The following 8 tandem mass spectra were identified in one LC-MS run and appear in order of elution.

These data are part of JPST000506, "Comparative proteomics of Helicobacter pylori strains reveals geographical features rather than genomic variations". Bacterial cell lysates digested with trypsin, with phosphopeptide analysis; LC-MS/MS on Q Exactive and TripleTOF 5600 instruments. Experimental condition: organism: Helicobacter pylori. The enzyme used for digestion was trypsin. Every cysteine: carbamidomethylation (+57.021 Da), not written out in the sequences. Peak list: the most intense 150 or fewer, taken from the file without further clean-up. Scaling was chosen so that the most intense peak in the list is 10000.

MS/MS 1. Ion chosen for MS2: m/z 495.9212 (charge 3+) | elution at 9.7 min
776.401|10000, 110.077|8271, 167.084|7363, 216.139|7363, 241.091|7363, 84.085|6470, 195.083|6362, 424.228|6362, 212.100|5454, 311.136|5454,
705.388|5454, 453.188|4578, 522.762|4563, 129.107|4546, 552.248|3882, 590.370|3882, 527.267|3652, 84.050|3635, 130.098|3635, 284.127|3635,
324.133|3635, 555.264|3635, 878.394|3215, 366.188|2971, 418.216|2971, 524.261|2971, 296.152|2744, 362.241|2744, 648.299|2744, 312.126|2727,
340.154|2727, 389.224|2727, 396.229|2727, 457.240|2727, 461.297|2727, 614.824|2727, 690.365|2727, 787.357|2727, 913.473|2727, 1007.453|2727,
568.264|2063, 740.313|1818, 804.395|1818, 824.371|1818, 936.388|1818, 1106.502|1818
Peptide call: QEALMHADEVSKK (confidence 99%)
PTMs: none
Precursor error: +8.4 ppm
Peaks accounted for: 776.401 [y7+], 424.228 [b4-H2O+], 311.136 [b3-H2O+], 705.388 [y6+], 522.762 [y9++], 324.133 [internal HAD], 555.264 [b5-H2O+], 878.394 [b8-H2O+], 362.241 [y3+], 457.240 [y8++], 614.824 [y11++], 913.473 [y8+], 1106.502 [b10-H2O+]

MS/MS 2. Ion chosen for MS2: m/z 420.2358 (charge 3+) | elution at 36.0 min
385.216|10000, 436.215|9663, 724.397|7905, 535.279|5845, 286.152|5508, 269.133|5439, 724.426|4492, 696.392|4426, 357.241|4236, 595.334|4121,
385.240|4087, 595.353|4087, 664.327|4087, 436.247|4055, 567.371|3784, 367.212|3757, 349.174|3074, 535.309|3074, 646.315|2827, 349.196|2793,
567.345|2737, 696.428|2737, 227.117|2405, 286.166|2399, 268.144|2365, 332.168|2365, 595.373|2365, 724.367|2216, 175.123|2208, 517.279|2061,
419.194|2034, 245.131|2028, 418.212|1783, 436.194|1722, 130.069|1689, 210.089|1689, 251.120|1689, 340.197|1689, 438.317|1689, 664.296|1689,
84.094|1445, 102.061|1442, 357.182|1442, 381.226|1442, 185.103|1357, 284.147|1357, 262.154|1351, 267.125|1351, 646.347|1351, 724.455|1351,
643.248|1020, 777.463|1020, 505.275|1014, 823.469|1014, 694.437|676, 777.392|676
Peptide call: ERVPLEVSSSR (confidence 99%)
PTMs: none
Precursor error: +14.2 ppm
Species: Helicobacter pylori
Peaks accounted for: 385.216 [b3+], 436.215 [y4+], 724.397 [b6+], 535.279 [y5+], 286.152 [b2+], 595.353 [b5+], 664.327 [y6+], 367.212 [b3-H2O+], 646.315 [y6-H2O+], 268.144 [y5++], 517.279 [y5-H2O+], 418.212 [y4-H2O+], 262.154 [y2+], 823.469 [b7+]

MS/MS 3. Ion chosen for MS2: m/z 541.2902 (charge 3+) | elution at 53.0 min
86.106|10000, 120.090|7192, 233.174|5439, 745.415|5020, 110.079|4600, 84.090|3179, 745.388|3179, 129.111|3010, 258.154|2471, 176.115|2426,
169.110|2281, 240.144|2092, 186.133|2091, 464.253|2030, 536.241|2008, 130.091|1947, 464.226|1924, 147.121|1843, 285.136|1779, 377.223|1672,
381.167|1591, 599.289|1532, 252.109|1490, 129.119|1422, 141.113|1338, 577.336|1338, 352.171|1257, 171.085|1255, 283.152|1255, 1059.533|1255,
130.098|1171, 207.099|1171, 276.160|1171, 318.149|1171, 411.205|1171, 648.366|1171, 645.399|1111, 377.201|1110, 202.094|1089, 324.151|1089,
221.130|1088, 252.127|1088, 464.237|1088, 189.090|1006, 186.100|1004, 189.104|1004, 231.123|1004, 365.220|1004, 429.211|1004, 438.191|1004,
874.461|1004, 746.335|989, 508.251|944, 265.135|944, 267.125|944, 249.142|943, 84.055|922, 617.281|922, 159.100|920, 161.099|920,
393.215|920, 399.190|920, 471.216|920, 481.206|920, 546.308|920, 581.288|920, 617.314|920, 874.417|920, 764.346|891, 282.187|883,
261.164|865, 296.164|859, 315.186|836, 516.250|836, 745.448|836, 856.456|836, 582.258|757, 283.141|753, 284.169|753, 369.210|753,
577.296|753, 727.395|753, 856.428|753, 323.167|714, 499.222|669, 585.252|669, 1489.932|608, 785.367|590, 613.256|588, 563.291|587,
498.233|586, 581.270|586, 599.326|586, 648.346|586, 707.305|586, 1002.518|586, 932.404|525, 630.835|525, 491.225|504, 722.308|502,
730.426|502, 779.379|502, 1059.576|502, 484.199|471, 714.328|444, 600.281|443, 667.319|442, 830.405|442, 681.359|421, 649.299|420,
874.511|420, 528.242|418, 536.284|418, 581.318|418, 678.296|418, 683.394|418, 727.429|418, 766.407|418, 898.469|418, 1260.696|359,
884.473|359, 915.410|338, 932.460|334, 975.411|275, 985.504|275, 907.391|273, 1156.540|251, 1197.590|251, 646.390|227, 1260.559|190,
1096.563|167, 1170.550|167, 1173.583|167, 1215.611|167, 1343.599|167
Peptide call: IFTSNGKEPAISTEK (confidence 90%)
PTMs: none
Precursor error: +7.9 ppm
Peaks accounted for: 745.415 [y7+], 577.336 [y5+], 276.160 [y2+], 648.366 [y6+], 377.201 [y3+], 464.237 [y4+], 189.104 [y3++], 429.211 [y8-NH3++], 874.461 [y8+], 261.164 [b2+], 856.456 [y8-H2O+], 727.395 [y7-H2O+], 563.291 [b5+], 630.835 [y12++], 1059.576 [y10+], 681.359 [y13++]

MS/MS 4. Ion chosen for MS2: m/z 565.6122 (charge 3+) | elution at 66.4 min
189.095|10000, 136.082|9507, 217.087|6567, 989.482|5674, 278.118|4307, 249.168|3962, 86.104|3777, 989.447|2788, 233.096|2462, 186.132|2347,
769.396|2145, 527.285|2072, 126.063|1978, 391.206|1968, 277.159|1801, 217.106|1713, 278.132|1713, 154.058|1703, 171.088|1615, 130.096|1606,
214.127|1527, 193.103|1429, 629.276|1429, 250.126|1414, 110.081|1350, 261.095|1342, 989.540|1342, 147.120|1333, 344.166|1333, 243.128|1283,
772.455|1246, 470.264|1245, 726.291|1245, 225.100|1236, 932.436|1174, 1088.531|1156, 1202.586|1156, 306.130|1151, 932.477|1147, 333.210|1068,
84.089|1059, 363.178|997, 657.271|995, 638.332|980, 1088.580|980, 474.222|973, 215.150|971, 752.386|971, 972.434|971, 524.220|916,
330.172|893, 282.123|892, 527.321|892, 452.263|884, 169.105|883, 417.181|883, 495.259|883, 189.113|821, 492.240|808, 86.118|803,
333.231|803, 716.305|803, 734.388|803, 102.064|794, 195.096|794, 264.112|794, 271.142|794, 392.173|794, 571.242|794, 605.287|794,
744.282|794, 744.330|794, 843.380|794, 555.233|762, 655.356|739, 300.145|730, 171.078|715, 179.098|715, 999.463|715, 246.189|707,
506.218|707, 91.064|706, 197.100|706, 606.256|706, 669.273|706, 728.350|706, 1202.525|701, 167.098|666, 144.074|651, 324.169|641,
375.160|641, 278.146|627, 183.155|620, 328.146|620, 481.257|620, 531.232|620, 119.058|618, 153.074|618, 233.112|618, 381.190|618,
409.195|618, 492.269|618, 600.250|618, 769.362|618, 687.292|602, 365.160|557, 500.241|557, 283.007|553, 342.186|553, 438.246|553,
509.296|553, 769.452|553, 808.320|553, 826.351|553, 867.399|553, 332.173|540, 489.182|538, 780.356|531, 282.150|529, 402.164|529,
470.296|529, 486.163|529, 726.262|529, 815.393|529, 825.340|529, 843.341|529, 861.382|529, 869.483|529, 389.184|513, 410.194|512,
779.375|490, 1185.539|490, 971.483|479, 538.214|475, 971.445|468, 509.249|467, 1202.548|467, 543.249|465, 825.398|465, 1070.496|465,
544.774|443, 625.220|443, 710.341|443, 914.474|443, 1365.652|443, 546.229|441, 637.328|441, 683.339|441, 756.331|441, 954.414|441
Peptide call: SEIYNVGYNQGHSVK (confidence 90%)
PTMs: none
Precursor error: +5.2 ppm
Peaks accounted for: 989.482 [y9+], 769.396 [y7+], 527.285 [y5+], 470.264 [y4+], 1088.531 [y10+], 1202.586 [y11+], 932.477 [y8+], 333.210 [y3+], 638.332 [y6-NH3+], 972.434 [y9-NH3+], 330.172 [b3+], 452.263 [y4-H2O+], 716.305 [b13-H2O++], 655.356 [y6+], 971.483 [y9-H2O+], 544.774 [y10++], 1365.652 [y12+], 683.339 [y12++]

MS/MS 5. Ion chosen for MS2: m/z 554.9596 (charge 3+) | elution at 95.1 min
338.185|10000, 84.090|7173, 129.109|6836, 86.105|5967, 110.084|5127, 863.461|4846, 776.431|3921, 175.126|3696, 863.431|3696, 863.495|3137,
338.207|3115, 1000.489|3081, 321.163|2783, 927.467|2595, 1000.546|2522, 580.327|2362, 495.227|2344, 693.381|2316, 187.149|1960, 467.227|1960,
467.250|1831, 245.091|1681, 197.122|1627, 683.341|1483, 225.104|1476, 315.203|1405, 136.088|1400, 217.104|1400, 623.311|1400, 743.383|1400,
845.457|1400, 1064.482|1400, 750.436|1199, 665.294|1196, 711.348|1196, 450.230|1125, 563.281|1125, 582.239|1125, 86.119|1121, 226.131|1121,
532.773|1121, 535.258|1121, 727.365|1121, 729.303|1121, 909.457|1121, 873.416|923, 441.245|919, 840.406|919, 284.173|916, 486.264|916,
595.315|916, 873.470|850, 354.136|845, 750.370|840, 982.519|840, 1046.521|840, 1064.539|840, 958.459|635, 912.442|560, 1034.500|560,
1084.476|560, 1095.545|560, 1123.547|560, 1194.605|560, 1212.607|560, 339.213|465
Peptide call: LKDEIHSM[Oxidation]IIEYR (confidence 99%)
PTMs: oxidation on M8
Precursor error: +7.4 ppm
Peaks accounted for: 338.185 [y2+], 321.163 [y2-NH3+], 927.467 [y7+], 693.381 [y5+], 467.227 [y3+], 711.348 [y11++], 563.281 [y4-NH3+], 532.773 [y8++], 909.457 [y7-H2O+], 486.264 [b4+], 1046.521 [y8-H2O+], 1064.539 [y8+]

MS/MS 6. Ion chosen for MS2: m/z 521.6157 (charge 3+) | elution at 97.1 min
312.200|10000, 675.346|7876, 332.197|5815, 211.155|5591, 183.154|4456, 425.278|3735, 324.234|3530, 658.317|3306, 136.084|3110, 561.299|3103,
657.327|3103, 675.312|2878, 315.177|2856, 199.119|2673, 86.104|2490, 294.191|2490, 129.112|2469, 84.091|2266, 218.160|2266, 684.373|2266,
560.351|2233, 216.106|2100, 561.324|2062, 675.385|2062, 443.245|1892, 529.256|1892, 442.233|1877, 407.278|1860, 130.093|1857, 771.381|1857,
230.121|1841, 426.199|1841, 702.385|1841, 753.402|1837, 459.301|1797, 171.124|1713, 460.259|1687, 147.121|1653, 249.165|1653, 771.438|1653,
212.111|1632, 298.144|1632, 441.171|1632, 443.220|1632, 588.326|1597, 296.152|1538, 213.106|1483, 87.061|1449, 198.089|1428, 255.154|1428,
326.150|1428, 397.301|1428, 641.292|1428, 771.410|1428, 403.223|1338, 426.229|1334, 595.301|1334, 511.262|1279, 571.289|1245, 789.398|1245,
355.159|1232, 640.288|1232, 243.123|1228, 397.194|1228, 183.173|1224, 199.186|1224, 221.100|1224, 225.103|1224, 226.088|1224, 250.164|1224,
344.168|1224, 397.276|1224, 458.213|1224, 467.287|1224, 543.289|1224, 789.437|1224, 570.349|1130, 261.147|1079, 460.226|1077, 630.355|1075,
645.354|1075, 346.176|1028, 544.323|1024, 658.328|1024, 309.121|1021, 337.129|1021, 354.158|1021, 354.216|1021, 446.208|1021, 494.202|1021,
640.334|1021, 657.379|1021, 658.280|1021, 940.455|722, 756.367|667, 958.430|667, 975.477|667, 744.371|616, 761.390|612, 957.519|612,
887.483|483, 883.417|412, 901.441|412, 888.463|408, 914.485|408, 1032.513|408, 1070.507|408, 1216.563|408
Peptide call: TPLLYGGSVNTQNAK (confidence 99%)
PTMs: none
Precursor error: +9.7 ppm
Species: Helicobacter pylori
Peaks accounted for: 675.346 [y6+], 332.197 [y3+], 425.278 [b4+], 658.317 [y6-NH3+], 561.299 [y5+], 657.327 [y6-H2O+], 684.373 [b7-H2O+], 702.385 [b7+], 460.259 [y4+], 443.220 [y4-NH3+], 771.410 [b8-H2O+], 789.398 [b8+], 543.289 [y5-H2O+], 645.354 [b6+], 975.477 [y10+], 901.441 [y9-NH3+]

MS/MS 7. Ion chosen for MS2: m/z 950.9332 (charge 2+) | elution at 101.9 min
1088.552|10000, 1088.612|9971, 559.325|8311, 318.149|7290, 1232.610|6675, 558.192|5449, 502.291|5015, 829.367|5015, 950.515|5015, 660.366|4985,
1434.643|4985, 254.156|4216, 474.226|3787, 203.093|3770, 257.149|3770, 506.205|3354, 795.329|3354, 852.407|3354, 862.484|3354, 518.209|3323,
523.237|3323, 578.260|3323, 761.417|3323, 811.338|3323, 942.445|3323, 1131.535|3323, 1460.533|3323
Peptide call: IGM[Oxidation]MGYGSPETTTGGNALK (confidence 85%)
PTMs: oxidation on M3
Precursor error: -9.9 ppm
Species: Helicobacter pylori
Peaks accounted for: 1088.552 [y11+], 559.325 [y6+], 318.149 [b3+], 1232.610 [y13+], 502.291 [y5+], 660.366 [y7+], 506.205 [b5+], 795.329 [b8-H2O+], 761.417 [y8+], 942.445 [prec-NH3++]

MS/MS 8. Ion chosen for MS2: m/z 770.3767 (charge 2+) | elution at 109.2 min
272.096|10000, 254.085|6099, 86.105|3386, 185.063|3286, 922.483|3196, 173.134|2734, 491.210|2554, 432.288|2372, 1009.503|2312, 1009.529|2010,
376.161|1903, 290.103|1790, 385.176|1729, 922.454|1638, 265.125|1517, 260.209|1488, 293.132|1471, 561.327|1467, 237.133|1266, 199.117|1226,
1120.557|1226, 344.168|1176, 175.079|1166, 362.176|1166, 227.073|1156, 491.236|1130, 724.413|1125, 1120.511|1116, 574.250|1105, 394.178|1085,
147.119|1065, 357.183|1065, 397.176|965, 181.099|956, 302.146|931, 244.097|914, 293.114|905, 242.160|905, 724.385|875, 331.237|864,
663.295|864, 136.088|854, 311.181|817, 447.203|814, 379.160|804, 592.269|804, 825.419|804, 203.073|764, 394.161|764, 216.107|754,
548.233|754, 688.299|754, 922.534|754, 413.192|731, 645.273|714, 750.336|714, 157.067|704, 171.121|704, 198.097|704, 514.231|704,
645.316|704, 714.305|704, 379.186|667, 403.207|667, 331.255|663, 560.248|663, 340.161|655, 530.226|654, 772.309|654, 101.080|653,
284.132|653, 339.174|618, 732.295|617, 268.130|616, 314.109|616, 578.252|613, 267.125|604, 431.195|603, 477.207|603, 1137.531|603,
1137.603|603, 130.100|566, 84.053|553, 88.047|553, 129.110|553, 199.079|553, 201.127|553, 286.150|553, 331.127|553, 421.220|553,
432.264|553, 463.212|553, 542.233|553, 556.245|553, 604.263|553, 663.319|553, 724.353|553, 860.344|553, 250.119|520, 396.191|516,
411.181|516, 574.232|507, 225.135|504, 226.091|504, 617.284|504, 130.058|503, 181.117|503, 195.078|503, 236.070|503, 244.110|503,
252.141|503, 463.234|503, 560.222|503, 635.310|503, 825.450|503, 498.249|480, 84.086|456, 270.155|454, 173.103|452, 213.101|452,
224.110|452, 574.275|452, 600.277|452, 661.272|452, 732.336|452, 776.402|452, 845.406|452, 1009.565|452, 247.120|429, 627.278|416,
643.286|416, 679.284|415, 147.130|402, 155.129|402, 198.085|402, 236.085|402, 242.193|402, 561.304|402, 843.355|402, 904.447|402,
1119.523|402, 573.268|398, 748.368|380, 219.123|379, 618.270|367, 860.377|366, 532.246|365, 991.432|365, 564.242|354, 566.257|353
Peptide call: DSSIQSPTYETALK (confidence 90%)
PTMs: none
Precursor error: -4.9 ppm
Species: Helicobacter pylori
Peaks accounted for: 922.483 [y8+], 432.288 [y4+], 1009.529 [y9+], 290.103 [b3+], 385.176 [b4-H2O+], 561.327 [y5+], 1120.557 [y10-NH3+], 724.385 [y6+], 331.237 [y3+], 1137.603 [y10+], 825.450 [y7+], 600.277 [b6-H2O+], 618.270 [b6+]